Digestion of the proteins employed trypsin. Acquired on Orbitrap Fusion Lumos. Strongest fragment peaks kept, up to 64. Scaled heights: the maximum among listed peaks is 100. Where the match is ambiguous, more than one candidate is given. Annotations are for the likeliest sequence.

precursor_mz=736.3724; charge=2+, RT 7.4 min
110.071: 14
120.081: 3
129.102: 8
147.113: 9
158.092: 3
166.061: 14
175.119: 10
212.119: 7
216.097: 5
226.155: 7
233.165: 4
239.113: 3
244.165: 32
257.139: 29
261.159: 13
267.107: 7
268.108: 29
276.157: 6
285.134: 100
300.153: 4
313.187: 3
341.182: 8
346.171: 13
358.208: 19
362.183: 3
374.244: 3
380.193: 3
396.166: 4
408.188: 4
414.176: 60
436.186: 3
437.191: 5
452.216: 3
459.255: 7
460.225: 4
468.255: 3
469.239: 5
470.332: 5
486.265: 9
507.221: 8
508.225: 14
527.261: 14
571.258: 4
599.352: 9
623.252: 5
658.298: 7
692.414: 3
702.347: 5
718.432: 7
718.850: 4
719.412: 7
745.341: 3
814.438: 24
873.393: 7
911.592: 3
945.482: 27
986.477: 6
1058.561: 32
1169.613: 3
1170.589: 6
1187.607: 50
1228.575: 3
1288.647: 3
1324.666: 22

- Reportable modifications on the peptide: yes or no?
  No, none to report.

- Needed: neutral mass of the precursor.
  The expression (m/z − 1.00728) × 2 evaluates to 1470.730 Da.

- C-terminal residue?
  Lysine, K.

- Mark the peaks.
  b(2) 285.134, b(3) 414.176, y(10) 1187.607, y(9) 1058.561, y(2) 244.165, a(2) 257.139, y(8) 945.482, y(7) 814.438, y(11) 1324.666, y(3) 358.208, H immonium 110.071, b(4) 527.261, y(4) 486.265, y(5) 599.352, y(1) 147.113, y(1)-H2O 129.102, y(3)-NH3 341.182, b(7) 873.393, int. HE 267.107, b(5) 658.298, y(2)-H2O 226.155, b(8) 986.477, y(10)-NH3 1170.589, y(4)-NH3 469.239, int. SQ 216.097, int. LMSQ 460.225, b(3)-H2O 396.166, int. HEL 380.193, b(10) 1228.575, int. HEL-H2O 362.183, int. HE-CO 239.113, F immonium 120.081, y(4)-H2O 468.255

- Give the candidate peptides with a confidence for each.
  FHELMSQLQNPK [0.99]

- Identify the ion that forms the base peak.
  That peak, m/z 285.134, is b(2): the first 2 residues (FH), charge 1+.

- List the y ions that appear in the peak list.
  y1, y2, y3, y4, y5, y7, y8, y9, y10 and y11.

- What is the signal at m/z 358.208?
  The ion observed at m/z 358.208 is y(3). It represents the last 3 residues (NPK), charge 1+.

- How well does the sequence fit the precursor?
  m/z calculated: 736.3717. Resulting error: +0.9 ppm.